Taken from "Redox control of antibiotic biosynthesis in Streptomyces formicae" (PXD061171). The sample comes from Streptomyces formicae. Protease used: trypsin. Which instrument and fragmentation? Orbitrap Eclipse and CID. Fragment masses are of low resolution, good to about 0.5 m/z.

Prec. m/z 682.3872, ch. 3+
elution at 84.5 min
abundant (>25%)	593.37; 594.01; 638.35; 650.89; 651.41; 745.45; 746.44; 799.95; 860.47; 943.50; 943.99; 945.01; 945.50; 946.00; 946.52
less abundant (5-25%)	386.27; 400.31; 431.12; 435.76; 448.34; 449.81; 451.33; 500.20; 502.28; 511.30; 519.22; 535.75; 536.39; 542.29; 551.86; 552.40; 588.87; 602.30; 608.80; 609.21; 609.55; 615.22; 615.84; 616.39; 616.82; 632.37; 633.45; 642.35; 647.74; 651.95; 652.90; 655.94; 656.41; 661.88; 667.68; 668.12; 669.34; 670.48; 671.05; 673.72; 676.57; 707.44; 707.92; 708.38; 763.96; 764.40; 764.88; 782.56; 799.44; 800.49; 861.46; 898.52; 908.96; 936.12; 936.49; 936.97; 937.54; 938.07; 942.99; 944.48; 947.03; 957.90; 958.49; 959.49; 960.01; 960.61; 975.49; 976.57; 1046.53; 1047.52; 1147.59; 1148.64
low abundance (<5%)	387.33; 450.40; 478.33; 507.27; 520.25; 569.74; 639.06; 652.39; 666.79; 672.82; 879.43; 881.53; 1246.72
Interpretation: (tmtpro)-RPGALVTADDLIAWSR 0.99
Mods: a TMTpro tag on the N-terminus; Elemental formula: C85[13C]7H150N24[15N]2O26; Calculated monoisotopic mass: 2044.1390 Da; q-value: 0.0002; Species: Streptomyces formicae
Labelled peaks: b5 2+ 400.31, y3 448.34, b6 2+ 449.81, y4-NH3 502.28, y4 519.22, y4 isotope 520.25, b8 2+ 535.75, b9 2+ 593.37, y5 632.37, y5 isotope 633.45, b10 2+ 650.89, precursor-H2O 3+ 676.57, y6 745.45, b12 2+ 763.96, b13 2+ 799.95, y7 860.47, y7 isotope 861.46, b6-NH3 881.53, b6 898.52, b15 2+ 936.12, y8-NH3 958.49, y8 975.49, y9 1046.53, y9 isotope 1047.52, y10 1147.59, y10 isotope 1148.64, y11 1246.72